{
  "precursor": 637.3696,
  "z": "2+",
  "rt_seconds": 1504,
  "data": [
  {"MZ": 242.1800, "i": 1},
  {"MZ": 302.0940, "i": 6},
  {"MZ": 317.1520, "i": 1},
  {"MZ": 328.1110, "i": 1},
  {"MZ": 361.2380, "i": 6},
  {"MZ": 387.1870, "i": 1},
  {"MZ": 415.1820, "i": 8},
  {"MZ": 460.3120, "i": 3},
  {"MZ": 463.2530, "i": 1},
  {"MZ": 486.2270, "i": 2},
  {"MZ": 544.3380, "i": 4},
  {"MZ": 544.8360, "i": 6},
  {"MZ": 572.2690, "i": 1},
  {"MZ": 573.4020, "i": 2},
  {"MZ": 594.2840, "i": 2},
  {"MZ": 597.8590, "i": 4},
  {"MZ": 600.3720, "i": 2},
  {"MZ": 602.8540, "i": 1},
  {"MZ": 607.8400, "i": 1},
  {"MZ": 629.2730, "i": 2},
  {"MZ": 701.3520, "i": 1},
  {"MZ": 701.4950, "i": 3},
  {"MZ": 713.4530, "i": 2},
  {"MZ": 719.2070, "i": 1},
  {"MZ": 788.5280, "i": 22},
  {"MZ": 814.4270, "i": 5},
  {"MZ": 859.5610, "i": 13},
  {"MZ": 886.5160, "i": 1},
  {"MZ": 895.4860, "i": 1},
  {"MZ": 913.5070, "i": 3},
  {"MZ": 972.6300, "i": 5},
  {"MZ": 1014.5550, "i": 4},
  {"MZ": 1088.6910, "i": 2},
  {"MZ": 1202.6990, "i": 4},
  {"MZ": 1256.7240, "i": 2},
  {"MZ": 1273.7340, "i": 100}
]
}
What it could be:
1) ADDLASKIVTLK	99%
PTMs: none | Formula: C56H100N14O19 | Calculated monoisotopic mass: 1272.7289 Da | Precursor mass error: -3.3 ppm | Backbone bonds with an ion: 10 of 11 | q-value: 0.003 | Observed mass: 1272.725 Da | Residues the ladder does not order: L11-K12
Peak labels: 302.0940 b3, 361.2380 y3, 387.1870 a4, 415.1820 b4, 460.3120 y4, 486.2270 b5, 544.3380 y10^2, 573.4020 y5, 701.3520 b7, 701.4950 y6, 788.5280 y7, 814.4270 b8, 859.5610 y8, 895.4860 b9-18, 913.5070 b9, 972.6300 y9, 1014.5550 b10, 1202.6990 y11, 1273.7340 prec

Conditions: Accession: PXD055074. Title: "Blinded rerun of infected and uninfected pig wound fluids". The sample originates from Sus scrofa domesticus. Conditions of this sample: material: wound fluid from dressing; time: 24 hours post infection (day 1); extract: endogenous peptides (30 kDa filtrate). The enzyme used for digestion was trypsin. These spectra were measured on timsTOF HT.